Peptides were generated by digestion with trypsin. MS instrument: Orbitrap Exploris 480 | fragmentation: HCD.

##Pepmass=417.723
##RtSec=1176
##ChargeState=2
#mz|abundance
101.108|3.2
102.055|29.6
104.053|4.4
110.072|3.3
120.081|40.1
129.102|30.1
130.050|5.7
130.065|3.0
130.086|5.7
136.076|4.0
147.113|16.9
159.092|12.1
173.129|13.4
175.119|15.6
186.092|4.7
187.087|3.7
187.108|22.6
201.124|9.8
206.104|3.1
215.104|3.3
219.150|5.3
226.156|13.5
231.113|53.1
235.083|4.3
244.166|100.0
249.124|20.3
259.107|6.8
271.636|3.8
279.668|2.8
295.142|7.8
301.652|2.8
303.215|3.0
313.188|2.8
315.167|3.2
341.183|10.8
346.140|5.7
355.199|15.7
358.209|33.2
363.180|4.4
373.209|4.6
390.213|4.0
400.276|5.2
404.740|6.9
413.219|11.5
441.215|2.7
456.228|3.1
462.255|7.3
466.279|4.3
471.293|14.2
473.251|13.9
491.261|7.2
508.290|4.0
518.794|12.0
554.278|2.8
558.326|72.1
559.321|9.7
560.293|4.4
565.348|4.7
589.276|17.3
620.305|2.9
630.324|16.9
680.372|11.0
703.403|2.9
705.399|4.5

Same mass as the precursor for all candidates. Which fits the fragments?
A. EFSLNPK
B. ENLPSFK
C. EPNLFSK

A; EFSLNPK.

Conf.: very strong
Peaks accounted for: immonium K = 101.108, a1+ = 102.055, immonium F = 120.081, y1-H2O+ = 129.102, y1-NH3+ = 130.086, y1+ = 147.113, int(SL-CO) = 173.129, int(SL) = 201.124, y2-H2O+ = 226.156, y2+ = 244.166, a2+ = 249.124, b2-H2O+ = 259.107, y5++ = 279.668, int(SLN) = 315.167, y3-NH3+ = 341.183, b3-H2O+ = 346.140, y3+ = 358.209, y4+ = 471.293, y5+ = 558.326, y6+ = 705.399
Looks chimeric with: KFNTEAWEPK/3 at m/z 417.21, with y3+ = 373.209, b3+ = 390.213, b4+ = 491.261, b5+ = 620.305, y5+ = 630.324